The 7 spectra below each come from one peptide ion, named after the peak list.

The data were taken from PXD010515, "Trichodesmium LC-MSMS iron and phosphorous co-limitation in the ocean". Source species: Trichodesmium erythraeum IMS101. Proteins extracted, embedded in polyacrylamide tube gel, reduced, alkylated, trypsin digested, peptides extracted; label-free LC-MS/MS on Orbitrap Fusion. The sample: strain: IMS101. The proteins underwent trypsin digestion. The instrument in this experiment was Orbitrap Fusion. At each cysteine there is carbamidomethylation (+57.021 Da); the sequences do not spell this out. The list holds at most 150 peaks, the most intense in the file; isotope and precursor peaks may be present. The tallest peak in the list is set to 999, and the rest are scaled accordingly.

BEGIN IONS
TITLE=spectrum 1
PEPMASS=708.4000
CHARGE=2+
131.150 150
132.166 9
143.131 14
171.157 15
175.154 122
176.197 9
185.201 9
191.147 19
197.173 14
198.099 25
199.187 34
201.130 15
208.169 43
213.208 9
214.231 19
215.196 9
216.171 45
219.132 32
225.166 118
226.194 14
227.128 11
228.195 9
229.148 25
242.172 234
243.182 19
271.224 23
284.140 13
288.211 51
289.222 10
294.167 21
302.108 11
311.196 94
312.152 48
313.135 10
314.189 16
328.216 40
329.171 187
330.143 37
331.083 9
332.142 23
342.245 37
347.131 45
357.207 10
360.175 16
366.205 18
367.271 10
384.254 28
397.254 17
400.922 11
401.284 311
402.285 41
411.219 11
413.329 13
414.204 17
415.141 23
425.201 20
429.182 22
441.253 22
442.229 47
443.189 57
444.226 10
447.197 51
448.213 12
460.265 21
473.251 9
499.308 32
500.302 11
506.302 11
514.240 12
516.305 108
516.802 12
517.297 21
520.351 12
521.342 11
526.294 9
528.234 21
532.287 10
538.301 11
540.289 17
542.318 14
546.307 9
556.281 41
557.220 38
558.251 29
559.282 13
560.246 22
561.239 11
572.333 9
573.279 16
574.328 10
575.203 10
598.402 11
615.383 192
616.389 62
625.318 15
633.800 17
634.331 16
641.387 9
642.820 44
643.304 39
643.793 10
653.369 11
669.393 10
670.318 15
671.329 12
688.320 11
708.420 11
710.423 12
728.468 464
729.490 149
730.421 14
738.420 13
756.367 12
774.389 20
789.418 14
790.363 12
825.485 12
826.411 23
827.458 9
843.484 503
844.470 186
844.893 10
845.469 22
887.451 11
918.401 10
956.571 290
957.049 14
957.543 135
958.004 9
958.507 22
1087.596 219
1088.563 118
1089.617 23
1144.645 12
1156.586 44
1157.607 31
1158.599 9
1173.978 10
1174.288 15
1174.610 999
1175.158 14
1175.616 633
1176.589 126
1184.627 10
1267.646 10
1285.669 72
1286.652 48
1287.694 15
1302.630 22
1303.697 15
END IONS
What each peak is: 288.211 -> y2, 401.284 -> y3, 516.305 -> y4, 615.383 -> y5, 728.468 -> y6, 843.484 -> y7, 956.571 -> y8, 1087.596 -> y9, 1174.610 -> y10, 329.171 -> b3, 573.279 -> b5, 688.320 -> b6, 384.254 -> y3-NH3, 710.423 -> y6-H2O, 825.485 -> y7-H2O, 1156.586 -> y10-H2O, 1157.607 -> y10-NH3, 1285.669 -> y11-NH3, 312.152 -> b3-NH3, 442.229 -> b4-H2O, 443.189 -> b4-NH3, 556.281 -> b5-NH3, 670.318 -> b6-H2O, 347.131 -> QSM internal, 402.285 -> y3 iso1, 616.389 -> y5 iso1, 671.329 -> b6-H2O iso1, 1158.599 -> y10-NH3 iso1, 1175.616 -> y10 iso1, 1286.652 -> y11-NH3 iso1
First choice: IQSMLDIVDLIR
Confidence: 99%
Share of listed intensity explained: 58%
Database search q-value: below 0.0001
Order not fixed by the main ion series: I1-Q2, I11-R12

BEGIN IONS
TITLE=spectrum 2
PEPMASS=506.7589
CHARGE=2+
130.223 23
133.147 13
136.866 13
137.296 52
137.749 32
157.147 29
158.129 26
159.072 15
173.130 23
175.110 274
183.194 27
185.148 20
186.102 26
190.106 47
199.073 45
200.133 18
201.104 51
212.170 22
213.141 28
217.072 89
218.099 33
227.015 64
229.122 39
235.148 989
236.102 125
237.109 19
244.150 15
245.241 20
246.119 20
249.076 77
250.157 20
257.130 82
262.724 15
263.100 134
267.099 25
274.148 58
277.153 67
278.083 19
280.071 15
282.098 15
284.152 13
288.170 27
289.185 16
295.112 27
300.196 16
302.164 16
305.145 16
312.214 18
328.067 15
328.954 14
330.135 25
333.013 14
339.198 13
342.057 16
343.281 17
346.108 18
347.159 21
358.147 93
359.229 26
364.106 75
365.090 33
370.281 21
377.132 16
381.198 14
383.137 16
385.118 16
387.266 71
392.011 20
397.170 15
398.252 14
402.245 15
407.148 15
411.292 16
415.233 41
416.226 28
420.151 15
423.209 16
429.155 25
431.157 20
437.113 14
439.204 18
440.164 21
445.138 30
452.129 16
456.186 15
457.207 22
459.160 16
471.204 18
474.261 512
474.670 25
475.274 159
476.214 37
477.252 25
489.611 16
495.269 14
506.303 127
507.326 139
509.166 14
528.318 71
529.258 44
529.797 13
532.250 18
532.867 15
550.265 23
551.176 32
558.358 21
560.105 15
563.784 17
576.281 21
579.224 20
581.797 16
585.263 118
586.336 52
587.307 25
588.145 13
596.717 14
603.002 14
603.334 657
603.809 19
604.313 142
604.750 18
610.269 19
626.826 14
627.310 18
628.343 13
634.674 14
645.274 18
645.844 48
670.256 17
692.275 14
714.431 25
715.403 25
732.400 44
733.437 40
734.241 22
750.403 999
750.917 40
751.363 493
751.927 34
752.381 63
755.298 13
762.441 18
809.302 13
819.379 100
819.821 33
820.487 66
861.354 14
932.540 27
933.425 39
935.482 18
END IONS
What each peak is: 387.266 -> y3, 603.334 -> y5, 750.403 -> y6, 263.100 -> b2, 586.336 -> y5-NH3, 732.400 -> y6-H2O, 300.196 -> SLV internal
First choice: DFFESLVR
Confidence: 90%
Share of listed intensity explained: 23%
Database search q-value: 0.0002
Order not fixed by the main ion series: D1-F2, E4-S5, L6-R8

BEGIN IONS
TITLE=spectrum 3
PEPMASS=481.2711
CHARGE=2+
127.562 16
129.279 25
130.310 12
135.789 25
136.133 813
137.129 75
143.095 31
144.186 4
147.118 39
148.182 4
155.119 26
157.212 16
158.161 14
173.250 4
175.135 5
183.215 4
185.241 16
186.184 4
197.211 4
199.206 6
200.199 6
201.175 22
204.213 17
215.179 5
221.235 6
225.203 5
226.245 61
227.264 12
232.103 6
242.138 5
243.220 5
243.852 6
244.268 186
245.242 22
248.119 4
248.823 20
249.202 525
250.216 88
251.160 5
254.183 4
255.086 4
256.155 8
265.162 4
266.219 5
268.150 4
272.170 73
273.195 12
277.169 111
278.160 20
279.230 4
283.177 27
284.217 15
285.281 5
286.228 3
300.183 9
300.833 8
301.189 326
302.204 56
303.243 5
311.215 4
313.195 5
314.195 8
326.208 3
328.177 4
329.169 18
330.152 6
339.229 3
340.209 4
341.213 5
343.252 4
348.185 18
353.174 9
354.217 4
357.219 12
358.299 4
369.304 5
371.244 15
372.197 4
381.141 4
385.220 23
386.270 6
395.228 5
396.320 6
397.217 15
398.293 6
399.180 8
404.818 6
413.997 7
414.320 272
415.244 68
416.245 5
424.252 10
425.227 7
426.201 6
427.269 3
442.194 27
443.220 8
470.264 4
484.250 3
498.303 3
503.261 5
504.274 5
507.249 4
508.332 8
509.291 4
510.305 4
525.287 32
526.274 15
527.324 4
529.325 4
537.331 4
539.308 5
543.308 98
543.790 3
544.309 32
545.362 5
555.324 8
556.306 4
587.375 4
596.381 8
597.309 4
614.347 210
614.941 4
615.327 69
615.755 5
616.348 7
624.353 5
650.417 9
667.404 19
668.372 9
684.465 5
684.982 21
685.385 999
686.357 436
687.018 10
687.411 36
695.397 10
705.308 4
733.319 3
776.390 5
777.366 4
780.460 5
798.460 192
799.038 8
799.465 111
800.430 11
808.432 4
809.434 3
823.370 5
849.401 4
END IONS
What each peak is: 147.118 -> y1, 301.189 -> y3, 543.308 -> y5, 272.170 -> y5++, 614.347 -> y6, 685.385 -> y7, 798.460 -> y8, 348.185 -> b3, 283.177 -> y3-H2O, 525.287 -> y5-H2O, 526.274 -> y5-NH3, 597.309 -> y6-NH3, 667.404 -> y7-H2O, 668.372 -> y7-NH3, 780.460 -> y8-H2O, 544.309 -> y5 iso1, 799.465 -> y8 iso1
First choice: YLAAELGPK
Confidence: 99%
Share of listed intensity explained: 37%
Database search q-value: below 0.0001
Order not fixed by the main ion series: E5-L6, G7-P8

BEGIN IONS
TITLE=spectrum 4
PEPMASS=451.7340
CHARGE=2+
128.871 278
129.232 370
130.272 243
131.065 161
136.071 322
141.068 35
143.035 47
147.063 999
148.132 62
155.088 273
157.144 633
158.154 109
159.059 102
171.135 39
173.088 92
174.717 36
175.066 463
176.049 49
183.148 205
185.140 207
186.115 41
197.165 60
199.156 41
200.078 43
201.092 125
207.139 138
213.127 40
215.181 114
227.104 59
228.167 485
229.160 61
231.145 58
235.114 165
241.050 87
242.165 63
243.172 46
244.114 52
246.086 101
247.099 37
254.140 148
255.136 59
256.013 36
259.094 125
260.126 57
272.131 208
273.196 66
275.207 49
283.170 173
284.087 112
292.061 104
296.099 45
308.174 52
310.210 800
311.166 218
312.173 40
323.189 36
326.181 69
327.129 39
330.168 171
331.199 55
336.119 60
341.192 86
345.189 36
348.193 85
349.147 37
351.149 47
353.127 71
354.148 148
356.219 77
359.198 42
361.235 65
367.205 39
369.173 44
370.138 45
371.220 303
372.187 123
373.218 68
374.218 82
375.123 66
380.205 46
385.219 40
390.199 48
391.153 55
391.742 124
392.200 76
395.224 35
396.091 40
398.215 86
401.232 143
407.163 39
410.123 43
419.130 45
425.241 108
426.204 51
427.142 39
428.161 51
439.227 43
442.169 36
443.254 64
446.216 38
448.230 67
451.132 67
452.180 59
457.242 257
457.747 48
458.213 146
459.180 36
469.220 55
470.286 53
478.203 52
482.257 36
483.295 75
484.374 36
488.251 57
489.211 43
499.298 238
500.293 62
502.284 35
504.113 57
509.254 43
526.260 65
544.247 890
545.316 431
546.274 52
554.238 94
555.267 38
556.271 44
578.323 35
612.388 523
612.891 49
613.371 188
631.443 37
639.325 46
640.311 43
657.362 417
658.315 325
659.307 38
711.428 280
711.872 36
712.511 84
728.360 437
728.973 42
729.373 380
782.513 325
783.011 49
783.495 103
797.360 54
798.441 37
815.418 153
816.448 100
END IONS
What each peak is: 457.242 -> y3, 657.362 -> y5, 815.418 -> y7, 175.066 -> b2, 359.198 -> b4, 446.216 -> b5, 439.227 -> y3-H2O, 526.260 -> y4-H2O, 639.325 -> y5-H2O, 640.311 -> y5-NH3, 341.192 -> b4-H2O, 331.199 -> a4
First choice: SSALSFYK
Confidence: 90%
Share of listed intensity explained: 9%
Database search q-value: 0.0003
Order not fixed by the main ion series: F6-K8

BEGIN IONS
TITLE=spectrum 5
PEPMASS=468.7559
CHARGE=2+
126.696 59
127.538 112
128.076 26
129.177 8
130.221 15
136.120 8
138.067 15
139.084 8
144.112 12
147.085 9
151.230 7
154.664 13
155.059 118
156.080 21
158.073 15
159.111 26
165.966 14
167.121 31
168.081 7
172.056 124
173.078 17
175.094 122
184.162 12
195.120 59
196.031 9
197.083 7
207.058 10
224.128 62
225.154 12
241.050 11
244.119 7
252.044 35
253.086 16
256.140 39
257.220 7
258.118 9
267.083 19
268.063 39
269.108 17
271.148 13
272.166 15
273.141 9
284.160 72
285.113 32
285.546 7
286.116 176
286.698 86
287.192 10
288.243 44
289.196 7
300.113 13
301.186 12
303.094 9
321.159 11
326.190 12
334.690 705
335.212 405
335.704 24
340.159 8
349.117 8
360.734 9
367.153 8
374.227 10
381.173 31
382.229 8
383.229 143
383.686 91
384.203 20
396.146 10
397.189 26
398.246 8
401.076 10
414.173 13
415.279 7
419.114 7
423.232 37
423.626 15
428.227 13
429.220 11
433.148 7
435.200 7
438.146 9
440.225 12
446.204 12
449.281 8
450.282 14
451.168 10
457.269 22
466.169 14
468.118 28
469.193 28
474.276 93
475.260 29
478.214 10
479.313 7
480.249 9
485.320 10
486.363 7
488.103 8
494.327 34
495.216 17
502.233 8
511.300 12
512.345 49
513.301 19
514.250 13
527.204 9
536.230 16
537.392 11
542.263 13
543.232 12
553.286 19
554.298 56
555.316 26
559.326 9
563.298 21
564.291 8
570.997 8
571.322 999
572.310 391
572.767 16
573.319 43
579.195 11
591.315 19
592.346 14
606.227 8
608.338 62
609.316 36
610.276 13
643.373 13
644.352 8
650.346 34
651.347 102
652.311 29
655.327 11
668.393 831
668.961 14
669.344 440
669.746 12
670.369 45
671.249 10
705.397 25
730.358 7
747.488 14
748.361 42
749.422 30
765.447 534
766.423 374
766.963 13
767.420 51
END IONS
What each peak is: 474.276 -> y3, 571.322 -> y4, 668.393 -> y5, 334.690 -> y5++, 765.447 -> y6, 383.229 -> y6++, 457.269 -> y3-NH3, 554.298 -> y4-NH3, 651.347 -> y5-NH3, 326.190 -> y5-NH3++, 446.204 -> b5-NH3
First choice: GNPPPWLR
Confidence: 98%
Share of listed intensity explained: 42%
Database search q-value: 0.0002
Order not fixed by the main ion series: G1-N2, W6-R8

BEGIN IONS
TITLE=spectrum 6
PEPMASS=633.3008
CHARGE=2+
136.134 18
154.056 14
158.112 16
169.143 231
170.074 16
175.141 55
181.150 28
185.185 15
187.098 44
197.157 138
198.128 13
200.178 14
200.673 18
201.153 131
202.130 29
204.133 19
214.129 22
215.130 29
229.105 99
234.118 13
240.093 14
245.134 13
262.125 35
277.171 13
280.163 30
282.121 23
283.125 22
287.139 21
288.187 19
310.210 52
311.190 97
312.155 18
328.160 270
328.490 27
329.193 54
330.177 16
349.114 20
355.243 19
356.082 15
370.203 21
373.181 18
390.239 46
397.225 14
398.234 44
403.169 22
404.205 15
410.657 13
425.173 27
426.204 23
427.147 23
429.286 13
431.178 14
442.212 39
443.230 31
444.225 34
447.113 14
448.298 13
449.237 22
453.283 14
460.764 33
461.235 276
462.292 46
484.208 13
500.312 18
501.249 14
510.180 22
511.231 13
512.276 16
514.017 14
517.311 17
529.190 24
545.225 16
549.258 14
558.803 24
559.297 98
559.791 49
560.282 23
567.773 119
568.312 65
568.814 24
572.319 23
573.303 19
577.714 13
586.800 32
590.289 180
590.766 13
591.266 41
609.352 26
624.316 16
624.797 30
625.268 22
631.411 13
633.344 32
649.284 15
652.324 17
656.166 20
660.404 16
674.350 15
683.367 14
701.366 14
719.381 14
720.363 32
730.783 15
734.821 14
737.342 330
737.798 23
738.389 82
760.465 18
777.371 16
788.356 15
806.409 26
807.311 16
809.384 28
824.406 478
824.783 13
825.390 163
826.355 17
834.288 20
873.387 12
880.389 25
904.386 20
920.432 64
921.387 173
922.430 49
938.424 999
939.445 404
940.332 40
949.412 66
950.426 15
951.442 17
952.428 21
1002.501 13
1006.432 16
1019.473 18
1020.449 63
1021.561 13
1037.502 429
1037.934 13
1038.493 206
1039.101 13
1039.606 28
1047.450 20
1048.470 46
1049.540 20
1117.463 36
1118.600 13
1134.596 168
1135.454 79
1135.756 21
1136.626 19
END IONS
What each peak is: 461.235 -> y4, 590.289 -> y5, 737.342 -> y6, 824.406 -> y7, 938.424 -> y8, 1037.502 -> y9, 1134.596 -> y10, 567.773 -> y10++, 229.105 -> b2, 328.160 -> b3, 442.212 -> b4, 245.134 -> y2-NH3, 373.181 -> y3-NH3, 443.230 -> y4-H2O, 444.225 -> y4-NH3, 287.139 -> y5-NH3++, 806.409 -> y7-H2O, 920.432 -> y8-H2O, 921.387 -> y8-NH3, 1019.473 -> y9-H2O, 1020.449 -> y9-NH3, 425.173 -> b4-NH3, 511.231 -> b5-H2O, 788.356 -> b7-NH3, 624.316 -> precursor-H2O++, 624.797 -> precursor-NH3++, 1038.493 -> y9 iso1
First choice: MPVNSFEAQSR
Confidence: 99%
Share of listed intensity explained: 51%
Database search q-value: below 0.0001
Order not fixed by the main ion series: A8-R11

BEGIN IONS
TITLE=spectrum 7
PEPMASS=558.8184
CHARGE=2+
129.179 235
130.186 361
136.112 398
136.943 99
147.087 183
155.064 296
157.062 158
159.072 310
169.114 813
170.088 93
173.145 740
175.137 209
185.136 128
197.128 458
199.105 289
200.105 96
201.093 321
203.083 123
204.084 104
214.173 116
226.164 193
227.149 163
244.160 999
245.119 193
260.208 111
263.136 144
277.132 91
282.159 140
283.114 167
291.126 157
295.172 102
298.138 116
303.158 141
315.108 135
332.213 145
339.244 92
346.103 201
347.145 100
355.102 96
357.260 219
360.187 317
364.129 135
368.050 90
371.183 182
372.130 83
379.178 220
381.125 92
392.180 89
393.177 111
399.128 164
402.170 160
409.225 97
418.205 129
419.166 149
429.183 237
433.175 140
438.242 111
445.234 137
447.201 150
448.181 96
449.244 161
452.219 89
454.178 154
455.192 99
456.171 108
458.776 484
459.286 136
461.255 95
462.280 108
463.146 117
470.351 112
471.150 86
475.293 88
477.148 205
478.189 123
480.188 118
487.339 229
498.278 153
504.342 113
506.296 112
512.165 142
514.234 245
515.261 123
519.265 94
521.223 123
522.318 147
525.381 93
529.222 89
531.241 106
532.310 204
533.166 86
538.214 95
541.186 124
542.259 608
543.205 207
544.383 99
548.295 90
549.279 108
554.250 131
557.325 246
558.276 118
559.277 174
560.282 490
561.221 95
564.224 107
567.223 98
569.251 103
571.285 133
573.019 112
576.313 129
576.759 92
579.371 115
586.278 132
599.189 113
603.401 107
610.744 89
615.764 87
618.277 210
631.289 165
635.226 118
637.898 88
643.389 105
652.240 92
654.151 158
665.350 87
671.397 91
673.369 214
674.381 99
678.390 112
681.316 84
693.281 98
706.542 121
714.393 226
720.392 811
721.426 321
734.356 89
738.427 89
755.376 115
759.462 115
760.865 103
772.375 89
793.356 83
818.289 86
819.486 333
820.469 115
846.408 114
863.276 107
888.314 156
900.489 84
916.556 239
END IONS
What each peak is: 244.160 -> y2, 357.260 -> y3, 470.351 -> y4, 819.486 -> y7, 916.556 -> y8, 458.776 -> y8++, 201.093 -> b2, 298.138 -> b3, 339.244 -> y3-H2O, 542.259 -> b5-H2O, 459.286 -> y8++ iso1
First choice: AEPVYSLIPK
Confidence: 99%
Share of listed intensity explained: 14%
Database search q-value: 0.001
Order not fixed by the main ion series: A1-E2, V4-S6, P9-K10